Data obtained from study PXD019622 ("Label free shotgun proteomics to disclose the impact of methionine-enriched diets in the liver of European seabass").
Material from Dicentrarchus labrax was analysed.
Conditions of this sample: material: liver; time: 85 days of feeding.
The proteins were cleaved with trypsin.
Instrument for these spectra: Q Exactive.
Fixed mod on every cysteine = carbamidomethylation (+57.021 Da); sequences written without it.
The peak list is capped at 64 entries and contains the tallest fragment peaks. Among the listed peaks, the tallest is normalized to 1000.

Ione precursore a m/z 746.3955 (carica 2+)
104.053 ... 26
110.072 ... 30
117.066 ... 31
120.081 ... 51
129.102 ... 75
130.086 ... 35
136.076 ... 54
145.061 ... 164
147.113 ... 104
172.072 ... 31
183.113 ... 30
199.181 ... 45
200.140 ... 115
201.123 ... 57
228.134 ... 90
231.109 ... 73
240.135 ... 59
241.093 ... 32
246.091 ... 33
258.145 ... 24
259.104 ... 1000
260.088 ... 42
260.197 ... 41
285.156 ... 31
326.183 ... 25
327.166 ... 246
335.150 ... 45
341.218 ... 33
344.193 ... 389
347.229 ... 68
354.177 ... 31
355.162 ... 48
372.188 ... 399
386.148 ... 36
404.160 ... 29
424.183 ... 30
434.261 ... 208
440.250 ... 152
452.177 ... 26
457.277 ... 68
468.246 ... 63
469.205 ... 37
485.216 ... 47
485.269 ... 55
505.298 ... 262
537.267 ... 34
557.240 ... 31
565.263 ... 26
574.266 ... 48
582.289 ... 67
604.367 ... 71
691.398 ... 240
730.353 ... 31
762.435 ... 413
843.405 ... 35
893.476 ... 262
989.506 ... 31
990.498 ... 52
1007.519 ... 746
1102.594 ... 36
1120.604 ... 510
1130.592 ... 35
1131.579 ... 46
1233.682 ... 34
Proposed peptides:
1. SGNIINMASVASSIK, firm
PTMs: none; Mass error: +0.1 ppm; Matched intensity: 85%; Precursor neutral mass: 1490.776 Da; Residues the ladder does not order: S1-G2
Explained peaks:
* 104.05 = Imm-M
* 117.07 = a2
* 129.10 = y1-H2O
* 130.09 = y1-NH3
* 145.06 = b2
* 147.11 = y1
* 172.07 = GN internal
* 183.11 = SI-H2O internal
* 200.14 = NI-CO internal
* 201.12 = SI internal
* 228.13 = NI internal
* 231.11 = a3
* 240.14 = ASV-H2O internal
* 241.09 = b3-H2O
* 246.09 = NM internal
* 258.15 = ASV internal
* 259.10 = b3
* 260.20 = y2
* 285.16 = GNI internal
* 341.22 = NII internal
* 344.19 = a4
* 347.23 = y3
* 354.18 = b4-H2O
* 355.16 = b4-NH3
* 372.19 = b4
* 404.16 = NMAS internal
* 434.26 = y4
* 457.28 = a5
* 468.25 = b5-NH3
* 485.27 = b5
* 505.30 = y5
* 582.29 = b6-NH3
* 604.37 = y6
* 691.40 = y7
* 730.35 = b7
* 762.44 = y8
* 893.48 = y9
* 989.51 = y10-H2O
* 990.50 = y10-NH3
* 1007.52 = y10
* 1102.59 = y11-H2O
* 1120.60 = y11
* 1233.68 = y12